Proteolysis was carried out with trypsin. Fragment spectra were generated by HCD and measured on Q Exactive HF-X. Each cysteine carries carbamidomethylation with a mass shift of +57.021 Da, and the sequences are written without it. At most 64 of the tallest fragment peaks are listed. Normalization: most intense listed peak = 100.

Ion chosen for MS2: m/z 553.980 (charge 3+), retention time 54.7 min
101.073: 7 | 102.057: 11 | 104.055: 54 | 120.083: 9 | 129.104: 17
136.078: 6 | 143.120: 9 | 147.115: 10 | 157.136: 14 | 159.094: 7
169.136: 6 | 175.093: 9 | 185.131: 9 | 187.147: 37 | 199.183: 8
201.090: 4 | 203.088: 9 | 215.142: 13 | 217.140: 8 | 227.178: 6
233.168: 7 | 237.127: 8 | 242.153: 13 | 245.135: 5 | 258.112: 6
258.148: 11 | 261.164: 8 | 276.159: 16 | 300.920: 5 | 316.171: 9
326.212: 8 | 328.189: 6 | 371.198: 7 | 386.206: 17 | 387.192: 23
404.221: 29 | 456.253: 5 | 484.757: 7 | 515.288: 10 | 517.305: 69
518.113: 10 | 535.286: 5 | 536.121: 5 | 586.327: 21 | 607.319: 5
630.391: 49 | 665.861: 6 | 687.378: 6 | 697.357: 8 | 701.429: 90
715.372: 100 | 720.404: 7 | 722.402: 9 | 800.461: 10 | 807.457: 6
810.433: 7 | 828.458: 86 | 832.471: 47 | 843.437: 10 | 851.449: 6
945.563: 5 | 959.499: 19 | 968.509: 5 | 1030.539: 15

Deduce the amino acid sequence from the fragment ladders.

Since the precursor at m/z 553.980 has charge 3+, its neutral mass is 1658.918 Da.

y fragments, read from the C-terminus, starting with one water and one proton (19.018):
y1 147.115: +128.097 = K
y2 276.159: +129.044 = E
y3 404.221: +128.062 = Q
y4 517.305: +113.084 = L/I
y5 630.391: +113.086 = L/I
y6 701.429: +71.038 = A
y7 832.471: +131.042 = M
y8 945.563: +113.092 = L/I
From the last y ion up to MH+: 714.36 = an unread stretch

Starting from a proton (1.007), the b series reads from the N-terminus:
b? 515.288: +514.281 = an unread stretch
b? 586.327: +71.039 = A
b? 715.372: +129.045 = E
b? 828.458: +113.086 = L/I
b? 959.499: +131.041 = M
b? 1030.539: +71.040 = A

Reading, N- to C-terminus: <gap 514.281>AELMALLQEK (unresolved stretches are given as masses). L stands for leucine or isoleucine, which have the same mass.

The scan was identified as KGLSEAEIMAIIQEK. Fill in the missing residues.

514.281 Da is KGLSE, whose residues add up to 514.275.
Calculated mass 1658.891 Da; observed 1658.918 Da.

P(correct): 99%
Assignments: 101.07 imm(Q); 102.06 imm(E); 104.06 imm(M); 129.10 y1-18; 147.12 y1; 157.14 int(AI-28); 175.09 int(MA-28); 185.13 int(AI); 199.18 int(II-28); 201.09 int(EA); 203.09 int(MA); 217.14 int(IM-28); 227.18 int(II); 242.15 int(IQ); 245.14 int(IM); 258.11 int(QE); 258.15 b5^2; 276.16 y2; 316.17 int(IMA); 371.20 int(IQE); 386.21 y3-18; 387.19 y3-17; 404.22 y3; 515.29 b5; 517.31 y4; 586.33 b6; 630.39 y5; 687.38 a7; 697.36 b7-18; 701.43 y6; 715.37 b7; 800.46 a8; 828.46 b8; 832.47 y7; 945.56 y8; 959.50 b9; 1030.54 b10